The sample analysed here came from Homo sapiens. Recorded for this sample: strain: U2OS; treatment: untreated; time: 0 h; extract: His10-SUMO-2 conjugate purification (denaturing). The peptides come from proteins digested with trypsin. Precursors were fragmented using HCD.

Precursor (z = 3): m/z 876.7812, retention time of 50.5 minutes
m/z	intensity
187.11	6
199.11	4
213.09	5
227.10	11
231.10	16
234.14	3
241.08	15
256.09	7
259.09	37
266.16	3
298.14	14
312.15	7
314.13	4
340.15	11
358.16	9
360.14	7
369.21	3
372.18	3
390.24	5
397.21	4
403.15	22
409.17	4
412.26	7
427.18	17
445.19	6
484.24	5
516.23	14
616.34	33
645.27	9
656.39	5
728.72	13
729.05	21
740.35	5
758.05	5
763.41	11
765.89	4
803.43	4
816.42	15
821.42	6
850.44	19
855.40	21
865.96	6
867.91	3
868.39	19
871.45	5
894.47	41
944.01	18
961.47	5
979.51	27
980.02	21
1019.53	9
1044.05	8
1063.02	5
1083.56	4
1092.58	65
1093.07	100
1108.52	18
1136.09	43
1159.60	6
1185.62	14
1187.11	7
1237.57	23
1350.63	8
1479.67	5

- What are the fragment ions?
  412.26 y3
656.39 y5
816.42 y6
1159.60 y9
765.89 y12 2+
865.96 y14 2+
894.47 y15 2+
944.01 y16 2+
979.51 y17 2+
1044.05 y18 2+
1092.58 y19 2+
1136.09 y20 2+
1185.62 y21 2+
259.09 b2
358.16 b3
445.19 b4
1083.56 y19-H2O 2+
241.08 b2-H2O
340.15 b3-H2O
427.18 b4-H2O
231.10 a2
187.11 int VS
199.11 int PE-CO
227.10 int PE
266.16 int HK
298.14 int PEA
314.13 int SPE
397.21 int PEAV
1093.07 y19 2+ iso1

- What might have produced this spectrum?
  EEVSPEAVGVTSQRPVFC[Carbamidomethyl]PFHKK (0.99)